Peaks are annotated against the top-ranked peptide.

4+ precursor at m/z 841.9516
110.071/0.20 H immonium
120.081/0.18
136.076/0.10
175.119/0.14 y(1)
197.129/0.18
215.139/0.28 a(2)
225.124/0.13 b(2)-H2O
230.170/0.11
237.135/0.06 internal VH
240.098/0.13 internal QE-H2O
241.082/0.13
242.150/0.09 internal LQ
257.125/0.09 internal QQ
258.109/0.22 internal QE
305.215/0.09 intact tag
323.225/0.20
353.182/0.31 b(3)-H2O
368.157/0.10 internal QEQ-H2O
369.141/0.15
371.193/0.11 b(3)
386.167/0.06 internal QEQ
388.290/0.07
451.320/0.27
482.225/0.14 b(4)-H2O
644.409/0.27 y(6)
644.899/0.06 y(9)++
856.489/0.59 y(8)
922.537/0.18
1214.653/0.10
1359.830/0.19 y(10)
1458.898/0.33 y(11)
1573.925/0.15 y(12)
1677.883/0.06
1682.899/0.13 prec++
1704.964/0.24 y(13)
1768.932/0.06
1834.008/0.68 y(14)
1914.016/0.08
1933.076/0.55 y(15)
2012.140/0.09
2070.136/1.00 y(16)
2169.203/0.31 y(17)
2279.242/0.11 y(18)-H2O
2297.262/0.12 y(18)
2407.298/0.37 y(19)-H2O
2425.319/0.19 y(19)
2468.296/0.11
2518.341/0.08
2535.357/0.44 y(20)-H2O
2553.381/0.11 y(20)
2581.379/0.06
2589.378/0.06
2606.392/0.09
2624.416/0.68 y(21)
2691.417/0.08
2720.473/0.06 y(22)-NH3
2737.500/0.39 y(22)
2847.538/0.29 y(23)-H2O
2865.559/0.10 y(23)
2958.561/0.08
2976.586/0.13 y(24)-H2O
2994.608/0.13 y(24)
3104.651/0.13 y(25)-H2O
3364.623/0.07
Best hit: ELQEQLAQQQVHVEMDVAK[TMTpro]PDLTAALR 0.95 or EQLEQLAQQQVHVEMDVAK[TMTpro]PDLTAALR 0.05
The order of two neighbouring residues is in doubt.
Modifications: a TMTpro tag on K19 | Elemental formula: C139[13C]7H243N39[15N]2O47S | Calculated mass: 3363.7781 Da | Precursor error: -0.2 ppm | Bonds covered: 19 of 26 | Source protein: Glial fibrillary acidic protein (Gfap, P47819) | Protein positions: 208-234 | Order not shown by the fragments: E1-Q3, P20-D21, L22-L26

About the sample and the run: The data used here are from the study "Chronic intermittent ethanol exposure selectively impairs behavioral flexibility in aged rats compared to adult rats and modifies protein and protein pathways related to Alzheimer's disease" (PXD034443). Species of origin: Rattus norvegicus. Sample details: material: hippocampus; time: young adult (8 weeks old at start); tmt mix: ethanol gavage and water gavage rats; fraction: 19. Peptides were generated by digestion with trypsin. Instrument: Q Exactive HF.